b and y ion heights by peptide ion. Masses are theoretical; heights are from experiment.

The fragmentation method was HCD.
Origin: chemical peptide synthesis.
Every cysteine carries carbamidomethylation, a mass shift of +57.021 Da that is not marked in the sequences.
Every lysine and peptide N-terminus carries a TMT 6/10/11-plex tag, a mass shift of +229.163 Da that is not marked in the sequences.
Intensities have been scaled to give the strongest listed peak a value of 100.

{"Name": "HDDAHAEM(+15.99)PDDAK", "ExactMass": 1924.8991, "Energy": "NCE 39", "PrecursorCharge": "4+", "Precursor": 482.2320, "peak_mz": [184.118, 224.160, 241.632, 269.131, 292.810, 299.145, 334.664, 335.824, 367.229, 376.276, 384.836, 387.713, 403.193, 438.712, 447.313, 482.256, 503.233, 562.340, 576.751, 597.283, 668.320, 677.367, 774.419, 805.379, 876.416, 1005.459], "rel_int": [7, 2, 5, 4, 2, 17, 4, 22, 10, 100, 9, 2, 67, 38, 62, 13, 60, 50, 19, 44, 36, 6, 2, 7, 2, 1], "assignment": ["b1++", "y2++", "b2++", "b5+++", "b6+++", "b3++", "b4++", "b7+++", "b1", "y1", "b8+++", "y5++", "b5++", "b6++", "y2", "b2", "b7++", "y3", "b8++", "b3", "b4", "y4", "y5", "b5", "b6", "b7"]}

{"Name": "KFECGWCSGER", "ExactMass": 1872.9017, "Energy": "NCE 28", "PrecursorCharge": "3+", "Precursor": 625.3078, "peak_mz": [175.119, 294.218, 304.162, 361.183, 367.752, 432.273, 448.215, 512.289, 540.799, 587.428, 608.246, 633.839, 713.854, 734.497, 757.370, 785.881, 794.325, 850.402, 851.346, 863.539, 1011.377, 1023.570, 1080.591, 1140.420, 1266.671, 1287.488], "rel_int": [100, 28, 4, 11, 17, 48, 24, 26, 64, 11, 35, 48, 40, 3, 18, 31, 17, 66, 52, 7, 50, 3, 11, 20, 7, 41], "assignment": ["y1", "b1++", "y2", "y3", "b2++", "b3++", "y4", "b4++", "b5++", "b1", "y5", "b6++", "b7++", "b2", "b8++", "b9++", "y6", "b10++", "y7", "b3", "y8", "b4", "b5", "y9", "b6", "y10"]}

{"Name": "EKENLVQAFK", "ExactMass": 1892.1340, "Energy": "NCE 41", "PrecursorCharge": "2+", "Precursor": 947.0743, "peak_mz": [359.213, 376.276, 523.344, 536.824, 586.358, 594.381, 650.387, 685.906, 716.471, 722.440, 767.971, 821.508, 845.513, 934.592, 959.556, 1048.635, 1072.640, 1171.709, 1299.767, 1370.804, 1517.873, 1534.936], "rel_int": [26, 100, 57, 16, 16, 53, 31, 14, 25, 48, 12, 33, 49, 12, 88, 15, 76, 70, 49, 25, 13, 9], "assignment": ["b1", "y1", "y2", "b5++", "b6++", "y3", "b7++", "b8++", "b2", "y4", "y9++", "y5", "b3", "y6", "b4", "y7", "b5", "b6", "b7", "b8", "b9", "y9"]}

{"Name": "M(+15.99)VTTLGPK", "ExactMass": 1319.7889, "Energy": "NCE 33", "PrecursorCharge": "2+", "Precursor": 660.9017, "peak_mz": [376.276, 377.206, 473.328, 476.274, 530.350, 577.322, 643.434, 678.369, 744.482, 791.453, 845.529, 848.475, 944.598], "rel_int": [20, 42, 58, 26, 100, 12, 38, 20, 38, 19, 52, 13, 36], "assignment": ["y1", "b1", "y2", "b2", "y3", "b3", "y4", "b4", "y5", "b5", "y6", "b6", "y7"]}

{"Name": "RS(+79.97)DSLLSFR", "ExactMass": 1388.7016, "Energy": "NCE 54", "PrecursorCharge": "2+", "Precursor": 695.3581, "peak_mz": [175.119, 322.187, 386.271, 409.219, 522.303, 635.388, 722.420], "rel_int": [100, 15, 18, 9, 6, 5, 18], "assignment": ["y1", "y2", "b1", "y3", "y4", "y5", "y6"]}

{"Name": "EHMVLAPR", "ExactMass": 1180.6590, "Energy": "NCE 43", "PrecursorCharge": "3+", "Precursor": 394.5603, "peak_mz": [175.119, 248.639, 272.172, 314.160, 343.209, 359.213, 456.293, 496.272, 555.361, 627.312, 686.402], "rel_int": [27, 13, 19, 2, 14, 100, 30, 62, 10, 4, 2], "assignment": ["y1", "b2++", "y2", "b3++", "y3", "b1", "y4", "b2", "y5", "b3", "y6"]}

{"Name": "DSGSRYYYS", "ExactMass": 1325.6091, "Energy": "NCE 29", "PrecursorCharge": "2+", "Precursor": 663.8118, "peak_mz": [106.050, 269.113, 345.197, 366.696, 432.229, 448.227, 489.251, 529.759, 576.283, 611.291, 732.384, 895.394, 982.427], "rel_int": [2, 23, 59, 40, 4, 11, 4, 25, 7, 100, 2, 4, 27], "assignment": ["y1", "y2", "b1", "b5++", "b2", "b6++", "b3", "b7++", "b4", "b8++", "b5", "y7", "y8"]}

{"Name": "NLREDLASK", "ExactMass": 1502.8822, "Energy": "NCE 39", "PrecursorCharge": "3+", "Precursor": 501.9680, "peak_mz": [307.203, 344.213, 371.724, 376.276, 429.238, 457.297, 463.308, 485.780, 521.298, 534.345, 564.814, 580.845, 647.429, 762.456, 857.468, 891.498], "rel_int": [11, 11, 6, 15, 100, 12, 37, 5, 5, 32, 3, 3, 28, 3, 3, 2], "assignment": ["b3++", "b1", "b4++", "y1", "b5++", "b2", "y2", "b6++", "b7++", "y3", "b8++", "y8++", "y4", "y5", "b5", "y6"]}

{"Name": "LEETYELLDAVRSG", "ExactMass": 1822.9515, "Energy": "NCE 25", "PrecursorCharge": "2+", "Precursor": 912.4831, "peak_mz": [319.172, 343.254, 418.241, 472.297, 489.278, 601.339, 604.305, 702.387, 717.389, 830.473, 831.451, 865.450, 874.967, 959.516, 994.493, 1107.577, 1122.579, 1220.661, 1223.627, 1335.688, 1352.669, 1481.712], "rel_int": [5, 18, 3, 22, 100, 14, 7, 9, 4, 17, 42, 7, 12, 4, 22, 7, 6, 7, 11, 48, 8, 10], "assignment": ["y3", "b1", "y4", "b2", "y5", "b3", "y6", "b4", "y7", "y8", "b12++", "b5", "b13++", "y9", "b6", "b7", "y10", "b8", "y11", "b9", "y12", "y13"]}

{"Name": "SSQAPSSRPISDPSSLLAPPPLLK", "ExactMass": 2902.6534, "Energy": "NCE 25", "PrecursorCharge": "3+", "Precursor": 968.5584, "peak_mz": [350.252, 376.276, 398.778, 447.305, 482.823, 489.360, 515.778, 603.330, 699.497, 721.875, 796.549, 857.434, 893.602, 913.976, 964.639, 970.518, 1006.036, 1054.563, 1077.723, 1151.173, 1186.691, 1250.720, 1264.700, 1294.236, 1442.744, 1461.924], "rel_int": [1, 3, 4, 39, 2, 1, 2, 2, 3, 83, 8, 2, 53, 7, 8, 21, 100, 6, 2, 3, 1, 1, 2, 1, 2, 19], "assignment": ["y4++", "y1", "y5++", "y6++", "y7++", "y2", "b8++", "b4", "y4", "b12++", "y5", "b15++", "y6", "b16++", "y7", "b17++", "b18++", "b19++", "y8", "y20++", "y21++", "y22++", "b23++", "y23++", "b12", "y12"]}

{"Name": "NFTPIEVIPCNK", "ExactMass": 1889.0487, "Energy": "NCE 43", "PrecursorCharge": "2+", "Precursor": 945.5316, "peak_mz": [344.213, 376.276, 490.319, 491.282, 592.329, 650.349, 689.382, 747.402, 802.466, 860.486, 931.509, 959.555, 1030.577], "rel_int": [100, 31, 17, 64, 60, 13, 2, 88, 11, 9, 31, 2, 7], "assignment": ["b1", "y1", "y2", "b2", "b3", "y3", "b4", "y4", "b5", "y5", "b6", "y6", "b7"]}

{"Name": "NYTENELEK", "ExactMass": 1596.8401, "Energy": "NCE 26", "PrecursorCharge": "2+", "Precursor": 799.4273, "peak_mz": [344.213, 376.276, 505.318, 507.276, 608.324, 618.402, 737.367, 747.445, 851.410, 861.488, 980.452, 990.531, 1091.578, 1093.536, 1222.579, 1254.641], "rel_int": [70, 100, 40, 53, 29, 52, 53, 20, 20, 47, 47, 27, 52, 29, 50, 37], "assignment": ["b1", "y1", "y2", "b2", "b3", "y3", "b4", "y4", "b5", "y5", "b6", "y6", "y7", "b7", "b8", "y8"]}